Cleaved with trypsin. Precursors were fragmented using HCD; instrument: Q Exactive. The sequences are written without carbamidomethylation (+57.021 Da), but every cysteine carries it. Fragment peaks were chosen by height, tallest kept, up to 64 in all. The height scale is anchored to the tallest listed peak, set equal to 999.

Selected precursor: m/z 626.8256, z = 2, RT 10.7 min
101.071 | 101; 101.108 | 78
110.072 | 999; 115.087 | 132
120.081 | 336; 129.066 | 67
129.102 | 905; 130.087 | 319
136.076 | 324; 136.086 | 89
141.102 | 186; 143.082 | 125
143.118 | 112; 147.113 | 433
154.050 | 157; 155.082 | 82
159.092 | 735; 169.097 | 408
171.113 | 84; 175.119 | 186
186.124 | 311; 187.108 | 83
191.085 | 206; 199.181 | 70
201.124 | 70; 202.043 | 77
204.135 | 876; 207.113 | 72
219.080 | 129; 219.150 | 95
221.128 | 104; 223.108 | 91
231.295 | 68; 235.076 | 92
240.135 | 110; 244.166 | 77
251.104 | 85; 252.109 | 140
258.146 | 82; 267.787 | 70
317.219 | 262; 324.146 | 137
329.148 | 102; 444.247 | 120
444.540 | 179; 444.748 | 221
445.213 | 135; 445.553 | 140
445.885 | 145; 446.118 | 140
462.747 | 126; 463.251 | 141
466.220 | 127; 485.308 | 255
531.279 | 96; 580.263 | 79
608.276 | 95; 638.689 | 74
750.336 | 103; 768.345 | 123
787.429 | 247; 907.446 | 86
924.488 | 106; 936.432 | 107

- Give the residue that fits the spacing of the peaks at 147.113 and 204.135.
  The spacing of 57.022 matches glycine (G), whose residue mass is 57.021.

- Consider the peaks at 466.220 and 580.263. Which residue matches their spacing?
  The spacing of 114.043 matches asparagine (N), whose residue mass is 114.043.

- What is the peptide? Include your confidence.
  AAWHNTSPAIGK
Assignment confidence: firm, 99%
Next best: none found

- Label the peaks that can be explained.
  101.11 immonium K | 110.07 immonium H | 115.09 a2+ | 129.10 y1-H2O+ | 130.09 y1-NH3+ | 141.10 internal-PA-CO | 143.08 b2+ | 143.12 internal-IG-CO | 147.11 y1+ | 159.09 immonium W | 169.10 internal-PA | 171.11 internal-IG | 186.12 y2-H2O+ | 187.11 y2-NH3+ | 204.14 y2+ | 252.11 internal-HN | 317.22 y3+ | 324.15 internal-WH | 462.75 y9++ | 463.25 y9++ isotope | 466.22 b4+ | 485.31 y5+ | 580.26 b5+ | 750.34 b7-H2O+ | 768.35 b7+ | 787.43 y8+ | 924.49 y9+ | 936.43 b9+

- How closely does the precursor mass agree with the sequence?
  The theoretical m/z is 626.8253, which gives an error of +0.5 ppm.

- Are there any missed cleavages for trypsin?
  Missed cleavages: none.

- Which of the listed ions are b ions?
  b2, b4, b5, b7 and b9.